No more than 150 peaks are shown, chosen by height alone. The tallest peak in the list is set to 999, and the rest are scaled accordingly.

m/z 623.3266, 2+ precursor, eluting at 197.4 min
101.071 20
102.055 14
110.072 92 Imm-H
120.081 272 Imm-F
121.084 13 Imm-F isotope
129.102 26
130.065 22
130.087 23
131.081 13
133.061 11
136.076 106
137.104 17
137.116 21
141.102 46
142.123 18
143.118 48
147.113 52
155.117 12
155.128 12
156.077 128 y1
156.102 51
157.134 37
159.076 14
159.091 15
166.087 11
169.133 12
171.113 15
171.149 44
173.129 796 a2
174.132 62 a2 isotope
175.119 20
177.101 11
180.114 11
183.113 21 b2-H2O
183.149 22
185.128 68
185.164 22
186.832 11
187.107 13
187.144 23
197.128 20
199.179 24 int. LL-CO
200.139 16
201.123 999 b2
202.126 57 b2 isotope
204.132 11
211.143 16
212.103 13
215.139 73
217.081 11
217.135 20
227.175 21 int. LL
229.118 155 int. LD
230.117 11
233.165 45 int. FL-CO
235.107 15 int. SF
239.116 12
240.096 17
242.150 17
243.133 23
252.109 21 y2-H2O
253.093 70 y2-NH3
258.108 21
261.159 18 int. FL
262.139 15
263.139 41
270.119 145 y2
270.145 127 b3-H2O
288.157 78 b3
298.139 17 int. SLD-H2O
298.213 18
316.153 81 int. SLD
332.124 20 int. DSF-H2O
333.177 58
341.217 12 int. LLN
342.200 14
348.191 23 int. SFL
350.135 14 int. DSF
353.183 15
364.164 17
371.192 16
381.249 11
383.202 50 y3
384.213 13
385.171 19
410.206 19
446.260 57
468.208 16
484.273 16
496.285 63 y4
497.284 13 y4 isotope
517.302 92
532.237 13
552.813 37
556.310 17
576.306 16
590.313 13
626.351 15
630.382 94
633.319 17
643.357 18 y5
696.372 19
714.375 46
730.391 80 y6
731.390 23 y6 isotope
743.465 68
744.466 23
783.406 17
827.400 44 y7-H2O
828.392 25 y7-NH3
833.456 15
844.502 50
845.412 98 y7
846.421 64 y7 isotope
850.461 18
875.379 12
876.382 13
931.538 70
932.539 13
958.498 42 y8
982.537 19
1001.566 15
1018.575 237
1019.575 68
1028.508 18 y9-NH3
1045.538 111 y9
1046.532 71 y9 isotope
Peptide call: SLSLDSFLLNH (99%)
Chemical formula: C56H88N14O18; Monoisotopic mass: 1244.6401 Da; Mass error: -1.2 ppm; Bond coverage: 9 of 10; Protein match: Protein-S-isoprenylcysteine O-methyltransferase (ICMT, O60725); Protein positions: 118-128; Order taken from the database: S1-L2

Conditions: Material from Homo sapiens was analysed. Sample details: material: formalin-fixed paraffin-embedded tumor tissue; clinical group: diffuse large B-cell lymphoma; mixed: patient tumor and super-SILAC cell line standard; extract: tryptic peptides, strong anion exchange fractionation. Fragmentation was carried out by HCD.